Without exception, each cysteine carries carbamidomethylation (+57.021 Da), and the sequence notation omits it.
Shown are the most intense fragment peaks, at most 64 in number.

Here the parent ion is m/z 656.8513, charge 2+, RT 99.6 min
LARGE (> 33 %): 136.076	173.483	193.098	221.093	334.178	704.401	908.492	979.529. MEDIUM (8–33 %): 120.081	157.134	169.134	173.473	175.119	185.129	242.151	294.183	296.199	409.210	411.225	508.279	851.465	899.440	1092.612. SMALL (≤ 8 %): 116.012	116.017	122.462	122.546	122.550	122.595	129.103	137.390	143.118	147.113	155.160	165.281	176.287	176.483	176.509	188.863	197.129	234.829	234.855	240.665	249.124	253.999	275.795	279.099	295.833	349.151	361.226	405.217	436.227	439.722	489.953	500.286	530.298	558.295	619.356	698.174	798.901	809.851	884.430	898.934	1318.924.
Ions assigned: y6 at 704.401 | a2 at 193.098 | y9 at 979.529 | y8 at 908.492 | b2 at 221.093 | b3 at 334.178 | Imm-Y at 136.076 | y2 at 294.183 | y3 at 409.210 | PVVD internal at 411.225 | Imm-F at 120.081 | y4 at 508.279 | y7 at 851.465 | y10 at 1092.612 | PV-CO internal at 169.134 | LA internal at 185.129 | PVV internal at 296.199 | LA-CO internal at 157.134 | LAG internal at 242.151 | y1-H2O at 129.103 | PVVDF internal at 558.295 | PV internal at 197.129 | b4 at 405.217 | y1 at 147.113
Ranking: {"GYLAGFPVVDFK": "99%"}
Calculated monoisotopic mass: 1311.6863 Da
Explained intensity: 73%
Taxon: Nitratidesulfovibrio vulgaris
Measured neutral mass: 1311.688 Da
Order taken from the database: G1-Y2, P7-V8

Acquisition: The biological source of the sample is Nitratidesulfovibrio vulgaris str. Hildenborough. Recorded for this sample: strain: Hildenborough DSM 644; material: whole cell pellet; treatment: no sulfamethoxazole; dose: 0 µM; medium: hydrogen, acetate, sulfate; time: day 31, late stationary phase; extract: tryptic digest of crude extract. The protease here was trypsin. Which instrument and fragmentation? Orbitrap Fusion and HCD.